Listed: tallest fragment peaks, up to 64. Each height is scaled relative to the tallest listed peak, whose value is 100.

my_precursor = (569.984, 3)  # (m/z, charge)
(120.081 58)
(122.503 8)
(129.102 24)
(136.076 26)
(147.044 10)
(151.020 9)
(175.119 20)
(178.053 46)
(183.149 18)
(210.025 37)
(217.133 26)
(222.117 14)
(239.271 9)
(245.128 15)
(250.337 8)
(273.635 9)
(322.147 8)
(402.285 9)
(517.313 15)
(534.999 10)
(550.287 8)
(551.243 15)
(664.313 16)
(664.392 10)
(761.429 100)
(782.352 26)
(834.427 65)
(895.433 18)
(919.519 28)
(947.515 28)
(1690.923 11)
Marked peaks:
  175.119 y1 +R
  402.285 y3 +KV
  517.313 y4 +D
  761.429 y6 +PF
  551.243 b4
  664.313 b5 +I
  834.427 b7 +LG
  947.515 b8 +I
  919.519 a8
  217.133 internal PF-28
  245.128 internal PF
  120.081 imm(F)
Candidate: RC[+57.0215]SFILGIPFDKVR (prob. 0.99)
PTMs: carbamidomethylation on C2; Calculated monoisotopic mass: 1706.9290 Da; Intensity explained: 56%; Backbone bonds with an ion: 7 of 13; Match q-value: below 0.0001; From protein: Uncharacterized protein (LtaPh_3032500, A0A640KPI4); Position in protein: 453-466; Protein's organism: Leishmania tarentolae; Residues the ladder does not order: R1-F4, L6-G7, P9-F10, K12-V13

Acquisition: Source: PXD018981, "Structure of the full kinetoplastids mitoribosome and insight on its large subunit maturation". Organisms in this study: Leishmania tarentolae and Trypanosoma cruzi cruzi. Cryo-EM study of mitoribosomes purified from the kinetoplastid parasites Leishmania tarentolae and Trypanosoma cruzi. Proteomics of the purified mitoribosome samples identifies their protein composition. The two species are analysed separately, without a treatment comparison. Proteins were cut into peptides with trypsin. Instrument for these spectra: Q Exactive.